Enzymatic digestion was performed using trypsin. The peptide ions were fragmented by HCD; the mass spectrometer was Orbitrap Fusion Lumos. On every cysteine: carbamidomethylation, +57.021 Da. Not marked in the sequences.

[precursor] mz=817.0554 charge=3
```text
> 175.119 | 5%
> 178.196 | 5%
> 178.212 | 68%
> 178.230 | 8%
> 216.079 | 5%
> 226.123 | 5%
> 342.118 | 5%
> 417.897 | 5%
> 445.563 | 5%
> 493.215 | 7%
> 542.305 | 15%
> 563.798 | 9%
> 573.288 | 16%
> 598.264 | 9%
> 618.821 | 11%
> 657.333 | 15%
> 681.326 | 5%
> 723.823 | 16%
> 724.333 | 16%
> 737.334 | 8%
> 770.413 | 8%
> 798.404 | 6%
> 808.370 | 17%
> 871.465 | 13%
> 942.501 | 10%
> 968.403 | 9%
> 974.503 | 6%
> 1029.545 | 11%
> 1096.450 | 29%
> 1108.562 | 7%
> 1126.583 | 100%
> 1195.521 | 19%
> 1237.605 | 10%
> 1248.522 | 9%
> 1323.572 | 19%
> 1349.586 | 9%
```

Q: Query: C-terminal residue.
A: Arginine (R).

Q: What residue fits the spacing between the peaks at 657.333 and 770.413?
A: The distance between the peaks is 113.080, which fits the residue mass of leucine or isoleucine (L/I), 113.084.

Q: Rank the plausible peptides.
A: DGDGALHAACQVQPSATLDAAQPR 99%

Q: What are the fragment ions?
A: y1 at 175.119; y5 at 542.305; y6 at 657.333; y7 at 770.413; y8 at 871.465; y9 at 942.501; y10 at 1029.545; y11 at 1126.583; y11²⁺ at 563.798; b8 at 737.334; b9 at 808.370; b10 at 968.403; b11 at 1096.450; b12 at 1195.521; b12²⁺ at 598.264; b13 at 1323.572; y11-H2O at 1108.562; y12-NH3 at 1237.605; y12-H2O²⁺ at 618.821

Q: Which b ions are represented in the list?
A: b8, b9, b10, b11, b12 and b13.

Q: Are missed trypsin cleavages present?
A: None present.

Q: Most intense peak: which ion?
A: The m/z 1126.583 peak is y11, meaning the last 11 residues (PSATLDAAQPR), charge 1+.